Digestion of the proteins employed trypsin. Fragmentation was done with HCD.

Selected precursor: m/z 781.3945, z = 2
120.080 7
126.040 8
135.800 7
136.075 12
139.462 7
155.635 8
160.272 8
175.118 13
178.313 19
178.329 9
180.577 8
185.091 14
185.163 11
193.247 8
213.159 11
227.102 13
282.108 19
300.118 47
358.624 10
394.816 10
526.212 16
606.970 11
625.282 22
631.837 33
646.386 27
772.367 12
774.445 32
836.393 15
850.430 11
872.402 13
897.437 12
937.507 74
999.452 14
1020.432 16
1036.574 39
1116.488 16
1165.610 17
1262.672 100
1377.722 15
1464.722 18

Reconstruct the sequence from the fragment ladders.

Taking the precursor at m/z 781.3945 with its charge of 2+, we get a neutral mass of 1560.774 Da.

Stepping through the y ions from the C-terminus, beginning from water plus a proton (19.018):
y1 175.118: +156.100 = R
y 646.386: +471.268 = an open gap
y 774.445: +128.059 = Q
y 937.507: +163.062 = Y
y 1036.574: +99.067 = V
y 1165.610: +129.036 = E
y 1262.672: +97.062 = P
y 1464.722: +202.050 = a gap consistent with D + S
Final y -> MH+: 97.06 = P

The b-ion series, read from the N-terminus, with a start of 1.007 (one proton):
b2 185.091: +184.084 = a gap consistent with P + S
b3 300.118: +115.027 = D
b5 526.212: +226.094 = a gap consistent with E + P
b6 625.282: +99.070 = V

Given the precursor mass, the b ion at 185.091 and the y ion at 1464.722 break bonds that are 87.02 apart: S

These steps get as far as PSDPEVYQ<471.268>R, leaving the gaps open.

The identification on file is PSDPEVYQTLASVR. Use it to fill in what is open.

TLASV weighs 471.269, for the gap of 471.268.
Calculated mass 1560.778 Da; observed 1560.774 Da.

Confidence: almost certain, 99%
Assigned peaks: Y immonium = 136.075 | y1 = 175.118 | b2 = 185.091 | PE internal = 227.102 | b3-H2O = 282.108 | b3 = 300.118 | b5 = 526.212 | b6 = 625.282 | y11++ = 631.837 | y6 = 646.386 | y7 = 774.445 | y8 = 937.507 | y9 = 1036.574 | y10 = 1165.610 | y11 = 1262.672 | y13 = 1464.722